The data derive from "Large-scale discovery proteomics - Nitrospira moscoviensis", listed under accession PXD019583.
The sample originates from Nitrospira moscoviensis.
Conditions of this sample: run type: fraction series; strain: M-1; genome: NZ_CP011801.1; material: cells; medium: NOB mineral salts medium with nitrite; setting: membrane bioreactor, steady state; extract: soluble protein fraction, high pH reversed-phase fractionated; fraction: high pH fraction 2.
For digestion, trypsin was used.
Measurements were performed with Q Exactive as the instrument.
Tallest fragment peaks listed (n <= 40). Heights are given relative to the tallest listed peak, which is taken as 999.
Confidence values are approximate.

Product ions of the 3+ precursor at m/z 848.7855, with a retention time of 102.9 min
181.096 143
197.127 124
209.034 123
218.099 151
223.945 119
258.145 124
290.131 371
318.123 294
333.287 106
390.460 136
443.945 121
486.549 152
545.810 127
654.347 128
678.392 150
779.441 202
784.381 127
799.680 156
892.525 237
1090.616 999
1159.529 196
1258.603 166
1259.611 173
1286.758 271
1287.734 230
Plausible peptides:
1. WMIADAIDKDVPVPTLTAALFTR	fairly confident, 90%
Modifications: none | Theoretical neutral mass: 2543.3458 Da | Precursor mass error: -4.4 ppm | Matched intensity: 65% | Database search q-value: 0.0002 | Source protein: 6-phosphogluconate dehydrogenase (Decarboxylating) (gnd, A0A0K2GAZ1) | Position in protein: 247-269 | Protein's organism: Nitrospira moscoviensis | Measured neutral mass: 2543.335 Da | Residues whose order the peaks leave open: W1-M2, I3-D10, P12-V13, P14-T15, A18-R23
Assigned peaks:
1090.616  y(10)
290.131  a(2)
318.123  b(2)
1286.758  y(12)
892.525  y(8)
779.441  y(7)
1159.529  b(10)
1259.611  b(11) 13C
1258.603  b(11)
678.392  y(6)
545.810  y(10)++
197.127  internal VP